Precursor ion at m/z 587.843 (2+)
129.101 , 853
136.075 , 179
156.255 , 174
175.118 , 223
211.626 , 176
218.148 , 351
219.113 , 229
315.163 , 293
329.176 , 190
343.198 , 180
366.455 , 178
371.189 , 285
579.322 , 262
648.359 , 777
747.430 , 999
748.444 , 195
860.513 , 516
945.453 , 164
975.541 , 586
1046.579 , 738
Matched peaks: 175.118: y1, 648.359: y6, 747.430: y7, 860.513: y8, 975.541: y9, 1046.579: y10, 315.163: b3, 579.322: parent-NH3^2
Best match: KADIVSVSSLR
Confidence in the match: 0.99
Close rivals: none close
Mods: none; Calculated mass: 1173.6717 Da; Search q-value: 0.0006; Order not fixed by the main ion series: S6-L10

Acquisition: Cleaved with trypsin. The spectra come from Orbitrap Exploris 480, and fragmentation was by HCD.